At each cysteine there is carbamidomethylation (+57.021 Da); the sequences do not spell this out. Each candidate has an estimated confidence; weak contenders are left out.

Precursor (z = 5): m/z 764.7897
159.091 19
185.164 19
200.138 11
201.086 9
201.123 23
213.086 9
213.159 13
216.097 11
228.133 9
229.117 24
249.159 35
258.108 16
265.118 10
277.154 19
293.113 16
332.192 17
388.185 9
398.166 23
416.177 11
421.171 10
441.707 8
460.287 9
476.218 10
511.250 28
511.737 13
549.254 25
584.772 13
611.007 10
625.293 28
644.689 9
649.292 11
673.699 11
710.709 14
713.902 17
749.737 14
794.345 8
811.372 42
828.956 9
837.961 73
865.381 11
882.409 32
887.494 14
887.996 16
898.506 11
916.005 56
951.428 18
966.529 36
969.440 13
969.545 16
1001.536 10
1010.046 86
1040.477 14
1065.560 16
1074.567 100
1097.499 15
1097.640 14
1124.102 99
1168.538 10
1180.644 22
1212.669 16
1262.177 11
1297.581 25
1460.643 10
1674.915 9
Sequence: DPANINWASAGAEYIVESTGVFTTIDKASTHLKGGAK [leaning]; else PDANINWASAGAEYIVESTGVFTTIDKASTHLKGGAK [doubtful]
These differ by one swap of neighbours.
What each peak is for the first candidate:
159.091 19 immonium W
185.164 19 internal IV-CO
200.138 11 y2-H2O
201.086 9 internal AE
201.123 23 y2-NH3
213.086 9 b2
213.159 13 internal IV
216.097 11 internal SAG
228.133 9 internal NI
229.117 24 internal VE
249.159 35 internal YI-CO
258.108 16 internal GAE
265.118 10 internal EY-CO
277.154 19 internal YI
293.113 16 internal EY
332.192 17 y4
388.185 9 unassigned
398.166 23 b4
416.177 11 unassigned
421.171 10 internal GAEY
441.707 8 unassigned
460.287 9 y5
476.218 10 unassigned
511.250 28 b5
511.737 13 unassigned
549.254 25 unassigned
584.772 13 unassigned
611.007 10 y18 3+
625.293 28 b6
644.689 9 y19 3+
649.292 11 unassigned
673.699 11 y20 3+
710.709 14 unassigned
713.902 17 y14 2+
749.737 14 y22 3+
794.345 8 b7-NH3
811.372 42 b7
828.956 9 y16-H2O 2+
837.961 73 y16 2+
865.381 11 b8-NH3
882.409 32 b8
887.494 14 y17 2+
887.996 16 y17 2+ isotope
898.506 11 y9
916.005 56 y18 2+
951.428 18 b9-H2O
966.529 36 y19 2+
969.440 13 b9
969.545 16 y10
1001.536 10 y20-NH3 2+
1010.046 86 y20 2+
1040.477 14 b10
1065.560 16 y21-H2O 2+
1074.567 100 y21 2+
1097.499 15 b11
1097.640 14 y11
1124.102 99 y22 2+
1168.538 10 b12
1180.644 22 y23 2+
1212.669 16 y12
1262.177 11 y24 2+
1297.581 25 b13
1460.643 10 b14
1674.915 9 y16

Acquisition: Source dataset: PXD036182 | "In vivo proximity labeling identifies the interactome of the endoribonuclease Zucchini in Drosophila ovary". Sample species: Drosophila melanogaster. The proteins were cleaved with trypsin. Acquired on Orbitrap Eclipse with HCD.